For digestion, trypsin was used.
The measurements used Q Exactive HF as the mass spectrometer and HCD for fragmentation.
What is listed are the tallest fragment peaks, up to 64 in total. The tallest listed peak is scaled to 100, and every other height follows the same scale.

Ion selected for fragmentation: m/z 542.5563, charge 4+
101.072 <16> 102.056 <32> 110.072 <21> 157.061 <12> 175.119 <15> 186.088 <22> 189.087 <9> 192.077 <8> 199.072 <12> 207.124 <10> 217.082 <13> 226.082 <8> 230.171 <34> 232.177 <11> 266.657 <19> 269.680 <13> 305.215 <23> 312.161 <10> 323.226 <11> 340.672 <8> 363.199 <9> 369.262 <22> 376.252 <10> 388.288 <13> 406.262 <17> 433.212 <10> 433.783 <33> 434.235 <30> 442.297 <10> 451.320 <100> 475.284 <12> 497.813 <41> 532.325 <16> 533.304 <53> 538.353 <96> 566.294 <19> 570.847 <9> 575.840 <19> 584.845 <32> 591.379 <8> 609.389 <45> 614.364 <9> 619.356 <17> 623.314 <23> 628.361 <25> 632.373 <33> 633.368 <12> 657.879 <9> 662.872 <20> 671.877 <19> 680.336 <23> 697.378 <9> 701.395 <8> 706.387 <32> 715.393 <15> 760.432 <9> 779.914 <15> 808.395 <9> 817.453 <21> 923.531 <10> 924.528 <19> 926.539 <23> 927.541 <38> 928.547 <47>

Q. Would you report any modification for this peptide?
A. Yes, a TMTpro tag on the N-terminus, a TMTpro tag on K1 and a TMTpro tag on K12.

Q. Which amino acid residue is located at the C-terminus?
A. Lysine (K)

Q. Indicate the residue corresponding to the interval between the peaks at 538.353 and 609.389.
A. Spacing 71.036 -> alanine (A), residue mass 71.037.

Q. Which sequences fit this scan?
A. {"[TMTpro]-K[TMTpro]EQSSSSSEASK[TMTpro]": "99%"}

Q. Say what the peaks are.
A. 101.072 (immonium Q) | 102.056 (immonium E) | 189.087 (internal-SE-28) | 199.072 (internal-SE-18) | 217.082 (internal-SE) | 269.680 (y2^2) | 305.215 (intact tag) | 369.262 (b1^2) | 433.783 (b2^2) | 451.320 (y1) | 497.813 (b3^2) | 532.325 (b4-18^2) | 538.353 (y2) | 575.840 (b5-18^2) | 584.845 (b5^2) | 591.379 (y3-18) | 609.389 (y3) | 619.356 (b6-18^2) | 628.361 (b6^2) | 662.872 (b7-18^2) | 671.877 (b7^2) | 706.387 (b8-18^2) | 715.393 (b8^2) | 779.914 (b9^2)
Further peaks fit a co-eluting peptide: [TMTpro]-TC[Carbamidomethyl]GGQGQVVASTR [z=3] - 175.119 (y1) | 363.199 (y3) | 434.235 (y4) | 533.304 (y5) | 566.294 (b2) | 623.314 (b3) | 632.373 (y6) | 680.336 (b4) | 760.432 (y7) | 808.395 (b5) | 817.453 (y8)